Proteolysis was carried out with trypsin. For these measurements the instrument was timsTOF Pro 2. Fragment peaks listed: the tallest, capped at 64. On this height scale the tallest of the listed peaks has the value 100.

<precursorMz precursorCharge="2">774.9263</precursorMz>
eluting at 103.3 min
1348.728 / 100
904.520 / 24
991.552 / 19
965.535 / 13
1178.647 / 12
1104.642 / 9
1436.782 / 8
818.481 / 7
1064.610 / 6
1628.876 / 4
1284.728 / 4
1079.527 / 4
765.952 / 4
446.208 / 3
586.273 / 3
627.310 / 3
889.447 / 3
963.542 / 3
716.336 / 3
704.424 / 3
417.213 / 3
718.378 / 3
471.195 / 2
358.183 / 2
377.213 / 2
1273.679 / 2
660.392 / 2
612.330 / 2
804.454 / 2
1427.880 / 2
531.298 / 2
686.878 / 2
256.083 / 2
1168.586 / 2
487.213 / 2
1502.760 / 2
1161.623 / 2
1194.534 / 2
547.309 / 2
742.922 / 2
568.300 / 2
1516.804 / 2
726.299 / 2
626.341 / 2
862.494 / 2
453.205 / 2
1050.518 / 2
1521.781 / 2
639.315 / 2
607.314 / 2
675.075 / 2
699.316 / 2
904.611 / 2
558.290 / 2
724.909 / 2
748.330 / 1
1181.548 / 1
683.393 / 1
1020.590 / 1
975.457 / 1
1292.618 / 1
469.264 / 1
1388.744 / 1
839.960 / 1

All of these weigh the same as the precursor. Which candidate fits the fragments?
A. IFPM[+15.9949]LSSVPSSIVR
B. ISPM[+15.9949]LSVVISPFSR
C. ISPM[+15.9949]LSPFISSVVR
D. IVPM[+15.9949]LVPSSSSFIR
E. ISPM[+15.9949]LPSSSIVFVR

Answer: C
b and y ions matched to peaks: 1 for A, 7 for B, 10 for C, 1 for D and 6 for E.

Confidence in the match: 99%
Fragment ions:
mz,ion
1348.73,y12
904.52,y8
991.55,y9
1104.64,y10
1284.73,y12-CH4SO
627.31,b6-H2O
889.45,b8
718.38,y13²⁺
660.39,y6
547.31,y5
742.92,p-CH4SO²⁺
626.34,y11²⁺
558.29,b5
Likely co-fragmented peptide: GTDVNVFNTILTTR, 2+, precursor 775.91. Ions: y3 377.21, b5 487.21, y6 704.42, y8 965.54, y9 1064.61, y10 1178.65